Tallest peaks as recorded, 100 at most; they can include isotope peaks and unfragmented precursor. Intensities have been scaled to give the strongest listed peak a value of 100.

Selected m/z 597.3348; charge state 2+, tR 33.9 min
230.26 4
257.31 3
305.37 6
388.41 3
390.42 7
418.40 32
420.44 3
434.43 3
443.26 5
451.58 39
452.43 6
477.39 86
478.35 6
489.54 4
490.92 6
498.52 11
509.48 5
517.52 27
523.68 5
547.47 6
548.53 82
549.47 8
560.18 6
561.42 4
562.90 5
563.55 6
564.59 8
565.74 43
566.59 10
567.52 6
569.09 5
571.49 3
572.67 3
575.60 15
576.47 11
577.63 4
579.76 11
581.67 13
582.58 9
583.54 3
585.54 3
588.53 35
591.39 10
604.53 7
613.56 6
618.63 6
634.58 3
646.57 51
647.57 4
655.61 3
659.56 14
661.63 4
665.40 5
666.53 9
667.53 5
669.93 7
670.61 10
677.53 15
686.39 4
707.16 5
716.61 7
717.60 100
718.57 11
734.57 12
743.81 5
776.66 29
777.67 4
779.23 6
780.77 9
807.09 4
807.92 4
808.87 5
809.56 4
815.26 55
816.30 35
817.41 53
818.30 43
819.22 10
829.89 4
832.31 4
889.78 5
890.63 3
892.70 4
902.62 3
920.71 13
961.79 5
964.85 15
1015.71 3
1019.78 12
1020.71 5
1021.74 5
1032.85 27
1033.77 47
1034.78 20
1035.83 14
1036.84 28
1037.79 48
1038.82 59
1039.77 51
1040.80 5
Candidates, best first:
  [+304.2071]-GDVGTWVR (prob. 98%)
Intensity explained: 24%
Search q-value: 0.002
Source protein: Tubulin-specific chaperone D (TBCD, Q9BTW9)
Taxon: Homo sapiens
Order not fixed by the main ion series: G1-D2, V3-T5
Assignments:
717.60	y6+
477.39	b2+
548.53	a3+
588.53	prec-H2O++
920.71	b6+
734.57	b5+
1019.78	b7+
718.57	y6+ M+1
478.35	b2+ M+1
1020.71	b7+ M+1
443.26	y3-NH3+

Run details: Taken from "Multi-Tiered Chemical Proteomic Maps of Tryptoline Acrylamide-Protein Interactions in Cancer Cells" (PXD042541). The sample was taken from Homo sapiens. Digestion of the proteins employed trypsin. Fragmentation | CID. Low-resolution MS/MS; allow 0.5 m/z on fragment masses.